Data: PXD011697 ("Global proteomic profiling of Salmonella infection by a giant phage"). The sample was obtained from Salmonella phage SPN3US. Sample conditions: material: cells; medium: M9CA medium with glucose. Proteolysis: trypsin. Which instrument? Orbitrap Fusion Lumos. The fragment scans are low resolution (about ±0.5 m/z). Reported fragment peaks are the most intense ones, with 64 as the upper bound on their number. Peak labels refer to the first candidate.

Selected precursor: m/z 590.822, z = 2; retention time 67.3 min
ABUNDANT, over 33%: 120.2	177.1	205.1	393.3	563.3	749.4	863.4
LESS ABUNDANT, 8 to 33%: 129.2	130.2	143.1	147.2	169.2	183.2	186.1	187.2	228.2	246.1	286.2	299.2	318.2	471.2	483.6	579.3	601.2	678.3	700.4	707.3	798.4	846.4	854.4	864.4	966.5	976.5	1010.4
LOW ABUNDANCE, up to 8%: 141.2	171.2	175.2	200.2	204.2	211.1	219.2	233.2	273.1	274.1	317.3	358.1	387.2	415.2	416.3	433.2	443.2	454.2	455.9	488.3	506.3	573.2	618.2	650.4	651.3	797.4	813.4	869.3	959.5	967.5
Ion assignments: 120.2 (immonium F); 129.2 (y1-H2O); 147.2 (y1); 177.1 (a2); 187.2 (b2-H2O); 205.1 (b2); 228.2 (y2-H2O); 246.1 (y2); 318.2 (b3); 393.3 (y3); 415.2 (b4-NH3); 488.3 (y4-H2O); 506.3 (y4); 563.3 (y5); 601.2 (b6-NH3); 618.2 (b6); 678.3 (y6); 749.4 (y7); 846.4 (y8-NH3); 863.4 (y8); 864.4 (y8 isotope); 959.5 (y9-NH3); 976.5 (y9)
Possible sequences:
1) GFLNADGIFVK (firm)
Modifications: none | Elemental formula: C56H85N13O15 | Backbone bonds with an ion: 9 of 10 | Source protein: Nucleotide pyrophosphohydrolase (SPN3US_0235, G5DEX8) | Protein's organism: Salmonella phage